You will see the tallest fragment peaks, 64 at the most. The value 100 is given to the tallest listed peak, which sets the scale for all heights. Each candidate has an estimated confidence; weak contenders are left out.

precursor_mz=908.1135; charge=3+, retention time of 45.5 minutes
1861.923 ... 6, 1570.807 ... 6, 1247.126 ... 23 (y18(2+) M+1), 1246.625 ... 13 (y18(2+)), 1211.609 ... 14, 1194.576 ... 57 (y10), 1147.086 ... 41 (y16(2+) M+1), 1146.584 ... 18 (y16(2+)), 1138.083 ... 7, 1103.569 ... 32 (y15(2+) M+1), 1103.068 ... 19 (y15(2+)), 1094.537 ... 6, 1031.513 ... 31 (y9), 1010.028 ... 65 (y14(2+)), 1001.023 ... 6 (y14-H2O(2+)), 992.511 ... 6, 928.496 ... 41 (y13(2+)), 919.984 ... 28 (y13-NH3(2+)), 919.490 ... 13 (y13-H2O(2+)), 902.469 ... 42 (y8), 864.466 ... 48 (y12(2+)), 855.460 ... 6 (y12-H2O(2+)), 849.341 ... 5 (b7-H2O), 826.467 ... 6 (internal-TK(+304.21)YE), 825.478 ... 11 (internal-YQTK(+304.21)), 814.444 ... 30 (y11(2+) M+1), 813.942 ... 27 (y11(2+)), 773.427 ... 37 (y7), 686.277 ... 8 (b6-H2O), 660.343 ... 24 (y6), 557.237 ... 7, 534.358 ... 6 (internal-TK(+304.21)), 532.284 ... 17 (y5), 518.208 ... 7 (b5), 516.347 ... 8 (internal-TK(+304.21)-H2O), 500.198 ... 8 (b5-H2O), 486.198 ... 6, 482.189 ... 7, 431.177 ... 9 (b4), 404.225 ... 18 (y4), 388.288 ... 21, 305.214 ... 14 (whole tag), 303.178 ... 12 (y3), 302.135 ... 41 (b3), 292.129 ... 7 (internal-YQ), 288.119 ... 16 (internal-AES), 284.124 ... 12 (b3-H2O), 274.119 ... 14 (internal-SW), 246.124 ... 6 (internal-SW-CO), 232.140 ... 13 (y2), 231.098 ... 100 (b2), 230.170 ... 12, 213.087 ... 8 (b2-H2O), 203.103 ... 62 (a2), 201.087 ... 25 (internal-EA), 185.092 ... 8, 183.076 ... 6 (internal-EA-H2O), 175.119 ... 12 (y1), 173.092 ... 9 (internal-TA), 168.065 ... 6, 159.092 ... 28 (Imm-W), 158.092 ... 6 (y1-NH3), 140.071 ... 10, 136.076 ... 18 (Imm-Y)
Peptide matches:
  TEAESWYQTK(+304.21)YEELQQTAGR: 0.99
PTMs: a TMTpro tag on K10
Precursor mass error: -0.7 ppm
Matched intensity: 90%
Bond coverage: 18 of 19
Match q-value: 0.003

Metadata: Sample organism: Mus musculus. The sample: extract: streptavidin-enriched biotinylated proteins; fraction: fraction 5. Enzyme: trypsin. Spectra were acquired by HCD fragmentation.